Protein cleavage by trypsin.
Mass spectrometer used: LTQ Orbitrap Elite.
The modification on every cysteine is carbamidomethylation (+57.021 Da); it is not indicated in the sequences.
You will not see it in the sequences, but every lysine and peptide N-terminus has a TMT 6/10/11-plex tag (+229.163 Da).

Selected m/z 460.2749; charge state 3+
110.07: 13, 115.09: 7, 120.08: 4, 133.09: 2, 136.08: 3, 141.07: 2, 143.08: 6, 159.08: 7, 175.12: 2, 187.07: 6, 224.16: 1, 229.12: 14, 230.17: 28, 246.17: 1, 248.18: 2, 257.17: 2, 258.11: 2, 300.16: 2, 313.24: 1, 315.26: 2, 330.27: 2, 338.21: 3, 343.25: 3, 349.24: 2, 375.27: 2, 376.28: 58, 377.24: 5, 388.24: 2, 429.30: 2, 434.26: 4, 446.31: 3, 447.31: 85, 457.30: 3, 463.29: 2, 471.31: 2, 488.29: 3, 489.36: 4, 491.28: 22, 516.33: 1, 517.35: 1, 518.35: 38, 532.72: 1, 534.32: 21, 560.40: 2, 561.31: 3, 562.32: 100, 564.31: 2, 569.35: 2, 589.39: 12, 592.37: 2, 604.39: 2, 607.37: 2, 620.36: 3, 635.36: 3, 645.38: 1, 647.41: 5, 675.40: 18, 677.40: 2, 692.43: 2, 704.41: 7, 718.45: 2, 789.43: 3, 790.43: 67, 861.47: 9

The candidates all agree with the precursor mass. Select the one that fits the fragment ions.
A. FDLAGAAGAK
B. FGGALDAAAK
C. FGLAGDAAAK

Answer: B
Looking at matched b and y ions, we get 4 for A, 13 for B and 11 for C.

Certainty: 0.99
Interpreted peaks: [(115.09, "internal AA-CO"), (120.08, "Imm-F"), (143.08, "internal AA"), (159.08, "internal DA-CO"), (187.07, "internal DA"), (224.16, "y2^2"), (229.12, "internal LD"), (230.17, "cleaved tag"), (258.11, "internal DAA"), (300.16, "internal ALD"), (349.24, "a1"), (376.28, "y1"), (377.24, "b1"), (429.30, "y2-H2O"), (434.26, "b2"), (447.31, "y2"), (463.29, "a3"), (491.28, "b3"), (518.35, "y3"), (534.32, "a4"), (562.32, "b4"), (589.39, "y4"), (647.41, "a5"), (675.40, "b5"), (704.41, "y5"), (790.43, "b6"), (861.47, "b7")]